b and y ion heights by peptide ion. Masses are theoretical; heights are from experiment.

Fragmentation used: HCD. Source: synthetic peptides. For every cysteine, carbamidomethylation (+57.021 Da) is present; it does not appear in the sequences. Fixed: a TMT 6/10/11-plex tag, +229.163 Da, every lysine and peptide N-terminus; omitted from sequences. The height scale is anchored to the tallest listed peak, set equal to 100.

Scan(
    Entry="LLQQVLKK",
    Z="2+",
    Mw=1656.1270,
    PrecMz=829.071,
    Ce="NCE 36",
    mzs=[343.254, 376.276, 456.338, 473.347, 584.397, 601.405, 641.437, 657.947, 712.456, 733.534, 811.524, 846.618, 924.608, 945.686, 1073.745, 1201.803, 1281.866, 1314.887],
    intensities=[88, 100, 50, 9, 47, 20, 26, 25, 46, 38, 63, 43, 32, 32, 38, 36, 21, 50],
    annotation=["b1", "y1", "b2", "y4^2", "b3", "y6^2", "b7^2", "y7^2", "b4", "y2", "b5", "y3", "b6", "y4", "y5", "y6", "b7", "y7"]
)

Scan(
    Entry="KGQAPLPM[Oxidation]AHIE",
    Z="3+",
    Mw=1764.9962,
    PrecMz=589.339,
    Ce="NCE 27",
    mzs=[148.060, 261.145, 294.218, 386.758, 398.203, 422.276, 469.241, 470.803, 527.345, 649.389, 684.907, 713.329, 753.437, 843.545, 923.466, 1053.682],
    intensities=[6, 24, 3, 14, 26, 34, 7, 6, 100, 39, 61, 7, 13, 4, 4, 7],
    annotation=["y1", "y2", "b1^2", "b3^2", "y3", "b4^2", "y4", "b5^2", "b6^2", "b8^2", "b9^2", "y6", "b10^2", "b4", "y8", "b6"]
)

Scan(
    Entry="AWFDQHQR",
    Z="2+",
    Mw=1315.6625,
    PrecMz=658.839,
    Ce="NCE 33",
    mzs=[175.119, 301.207, 303.178, 440.236, 487.287, 507.753, 568.295, 571.783, 634.355, 683.322, 749.382, 830.390, 877.441, 1014.500, 1016.470],
    intensities=[31, 33, 7, 8, 15, 8, 100, 17, 8, 6, 83, 10, 18, 9, 19],
    annotation=["y1", "b1", "y2", "y3", "b2", "b6^2", "y4", "b7^2", "b3", "y5", "b4", "y6", "b5", "b6", "y7"]
)